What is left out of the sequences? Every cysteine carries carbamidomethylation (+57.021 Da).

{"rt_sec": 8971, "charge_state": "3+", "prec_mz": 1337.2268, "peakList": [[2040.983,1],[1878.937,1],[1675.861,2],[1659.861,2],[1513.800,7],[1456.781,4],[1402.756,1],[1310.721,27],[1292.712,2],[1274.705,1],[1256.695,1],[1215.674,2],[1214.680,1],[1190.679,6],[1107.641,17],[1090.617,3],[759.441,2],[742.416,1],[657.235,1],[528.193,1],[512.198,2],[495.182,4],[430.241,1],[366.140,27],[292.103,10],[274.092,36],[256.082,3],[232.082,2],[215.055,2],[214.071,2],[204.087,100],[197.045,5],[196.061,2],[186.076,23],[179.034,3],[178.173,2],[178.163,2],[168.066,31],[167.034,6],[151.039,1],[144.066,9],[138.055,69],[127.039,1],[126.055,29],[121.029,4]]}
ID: not identified

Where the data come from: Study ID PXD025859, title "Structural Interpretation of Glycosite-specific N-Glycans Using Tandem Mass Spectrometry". The sample: organism: Mus musculus; material: brain; treatment: untreated; extract: C18 desalting, MAX then HILIC glycopeptide enrichment. The enzyme used for digestion was trypsin. Spectra were recorded on Orbitrap Fusion Lumos using HCD fragmentation.